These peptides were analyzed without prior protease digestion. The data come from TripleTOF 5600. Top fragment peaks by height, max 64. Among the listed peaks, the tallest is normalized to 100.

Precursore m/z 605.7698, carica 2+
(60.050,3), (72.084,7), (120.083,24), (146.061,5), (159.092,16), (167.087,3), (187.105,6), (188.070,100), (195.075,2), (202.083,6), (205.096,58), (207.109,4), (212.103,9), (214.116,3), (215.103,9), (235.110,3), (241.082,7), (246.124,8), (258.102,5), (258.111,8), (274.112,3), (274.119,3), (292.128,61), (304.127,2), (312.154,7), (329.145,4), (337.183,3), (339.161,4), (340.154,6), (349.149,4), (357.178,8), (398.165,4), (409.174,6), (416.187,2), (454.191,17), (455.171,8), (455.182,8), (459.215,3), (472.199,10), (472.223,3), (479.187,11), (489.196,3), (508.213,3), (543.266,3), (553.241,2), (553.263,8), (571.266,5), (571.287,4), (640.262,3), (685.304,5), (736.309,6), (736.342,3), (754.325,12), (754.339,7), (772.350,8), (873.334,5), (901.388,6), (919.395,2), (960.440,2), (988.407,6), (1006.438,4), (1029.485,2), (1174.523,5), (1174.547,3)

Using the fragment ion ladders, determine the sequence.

Charge 2+ and m/z 605.7698 put the neutral mass of the precursor at 1209.525 Da.

y series from the C-terminal end, starting value H2O + H+ (19.018):
y1 205.096: +186.078 = W
y2 292.128: +87.032 = S
y? 640.262: +348.134 = a stretch of undetermined residues
Between the last y ion and the whole peptide (MH+): 570.27 = a stretch of undetermined residues

b series, N-terminal residue first, counted from a proton (1.007):
b2 258.111: +257.104 = a mass that would fit A + W, or E + Q
b3 357.178: +99.067 = V
b4 472.199: +115.021 = D
b5 571.266: +99.067 = V
b6 685.304: +114.038 = N
b7 772.350: +87.046 = S
b9 1006.438: +234.088 = a mass that would fit A + Y, or F + S
Delta (MH+ - H2O - last b): 186.08 = W

Joining the ladders at b 772.350 and y 292.128: 147.06 = F

Partial sequence: (257.104 Da)VDVNSFSW.

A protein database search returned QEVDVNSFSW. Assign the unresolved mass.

- QE: calculated 257.101, observed 257.104
Whole peptide: calculated 1209.530 Da, measured 1209.525.

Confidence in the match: 99%
Ion assignments:
205.10,y1
292.13,y2
640.26,y5
258.11,b2
357.18,b3
472.20,b4
571.27,b5
685.30,b6
772.35,b7
919.40,b8
1006.44,b9
274.12,y2-H2O
508.21,y4-H2O
241.08,b2-NH3
339.16,b3-H2O
340.15,b3-NH3
454.19,b4-H2O
455.18,b4-NH3
553.26,b5-H2O
754.34,b7-H2O
901.39,b8-H2O
988.41,b9-H2O
543.27,a5
187.11,int(VD-CO)
202.08,int(NS)
207.11,int(SF-CO)
214.12,int(VN)
215.10,int(VD)
235.11,int(SF)
329.15,int(DVN)
349.15,int(NSF)
120.08,imm. F
159.09,imm. W